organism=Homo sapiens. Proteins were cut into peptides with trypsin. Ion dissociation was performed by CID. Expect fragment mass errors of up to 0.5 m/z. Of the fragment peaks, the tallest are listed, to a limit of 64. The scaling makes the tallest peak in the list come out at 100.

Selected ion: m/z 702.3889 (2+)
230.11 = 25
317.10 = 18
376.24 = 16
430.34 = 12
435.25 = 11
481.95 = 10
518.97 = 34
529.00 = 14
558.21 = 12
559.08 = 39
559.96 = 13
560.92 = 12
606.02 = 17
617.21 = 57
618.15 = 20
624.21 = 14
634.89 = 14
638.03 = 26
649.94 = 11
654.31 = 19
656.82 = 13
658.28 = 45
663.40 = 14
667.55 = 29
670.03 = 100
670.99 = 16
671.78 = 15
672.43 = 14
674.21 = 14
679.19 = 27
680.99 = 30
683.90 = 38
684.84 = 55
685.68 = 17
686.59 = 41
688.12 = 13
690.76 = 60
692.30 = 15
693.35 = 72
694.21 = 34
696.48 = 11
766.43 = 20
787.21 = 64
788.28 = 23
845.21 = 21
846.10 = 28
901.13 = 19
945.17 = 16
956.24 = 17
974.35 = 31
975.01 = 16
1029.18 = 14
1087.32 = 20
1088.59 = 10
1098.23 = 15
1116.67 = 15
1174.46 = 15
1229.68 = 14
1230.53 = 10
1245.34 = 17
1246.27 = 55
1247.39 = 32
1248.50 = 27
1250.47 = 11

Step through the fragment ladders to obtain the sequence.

A precursor at m/z 702.3889 with charge 2+ means a neutral mass of 1402.763 Da.

Series: y; read from: C-terminus; start: water plus a proton (19.018):
y(n) 617.21: +598.19 = a stretch of undetermined residues
y(n) 845.21: +228.00 = maybe D + L/I, or E + V, or M + P, or N + N; order not shown
y(n) 974.35: +129.14 = E
y(n) 1087.32: +112.97 = L/I
The last y ion falls 316.45 short of MH+, which corresponds to S with the terminal +229.16

We read the b series from the N-terminus, starting from a proton (1.007):
b1 317.10: +316.09 = S with the terminal +229.16
b3 559.08: +241.98 = maybe E + L/I, or N + Q; order not shown
b4 658.28: +99.20 = V
b5 787.21: +128.93 = E
b6 901.13: +113.92 = N
b7 1029.18: +128.05 = Q
Taking water and the last b ion from MH+ leaves 356.58 = a stretch of undetermined residues

These singly charged ions give only part of the sequence: (tmt)-SLEVENQ{356.58}. L stands for leucine or isoleucine, which have the same mass.

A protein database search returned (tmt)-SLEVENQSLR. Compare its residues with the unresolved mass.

356.58: SLR, 356.217 by calculation
Whole peptide: calculated 1402.762 Da, measured 1402.763.

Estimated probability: 99%
Labelled peaks: 693.35 = precursor-H2O++, 787.21 = b5+, 617.21 = y5+, 658.28 = b4+, 559.08 = b3+, 974.35 = y8+, 788.28 = b5+ 13C, 845.21 = y7+, 1087.32 = y9+, 618.15 = y5+ 13C, 901.13 = b6+, 317.10 = b1+, 956.24 = y8-H2O+, 1098.23 = b8-H2O+, 1029.18 = b7+, 559.96 = b3+ 13C